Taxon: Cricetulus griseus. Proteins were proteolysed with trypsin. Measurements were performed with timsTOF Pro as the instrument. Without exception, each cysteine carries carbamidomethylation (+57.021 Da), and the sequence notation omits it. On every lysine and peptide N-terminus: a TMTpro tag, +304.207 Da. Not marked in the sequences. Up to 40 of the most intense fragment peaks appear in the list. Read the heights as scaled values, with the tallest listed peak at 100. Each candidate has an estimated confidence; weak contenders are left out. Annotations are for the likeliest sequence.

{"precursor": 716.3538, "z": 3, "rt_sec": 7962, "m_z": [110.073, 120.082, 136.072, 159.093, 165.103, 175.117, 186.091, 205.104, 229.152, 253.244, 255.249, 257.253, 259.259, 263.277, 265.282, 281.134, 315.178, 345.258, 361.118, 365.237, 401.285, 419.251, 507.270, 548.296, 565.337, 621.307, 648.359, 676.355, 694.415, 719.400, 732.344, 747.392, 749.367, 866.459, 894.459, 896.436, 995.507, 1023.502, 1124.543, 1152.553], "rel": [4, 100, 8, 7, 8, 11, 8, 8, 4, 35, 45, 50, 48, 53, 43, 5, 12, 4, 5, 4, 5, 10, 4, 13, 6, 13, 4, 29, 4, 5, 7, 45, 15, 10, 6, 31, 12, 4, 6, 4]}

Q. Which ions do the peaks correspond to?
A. {"imm F": 120.082, "y1": 175.117, "b1": 419.251, "y4": 507.270, "b2": 548.296, "y5": 621.307, "a3": 648.359, "b3": 676.355, "a4": 719.400, "y6-17": 732.344, "b4": 747.392, "y6": 749.367, "a5": 866.459, "b5": 894.459, "y7": 896.436, "y8": 995.507, "b6": 1023.502, "y9": 1124.543, "b7": 1152.553}

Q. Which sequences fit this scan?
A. NEQAFEEVFQNANFR (99%)

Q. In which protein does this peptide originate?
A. Replication protein A subunit (Rpa1, A0A8C2LNG9), residues 559 to 573.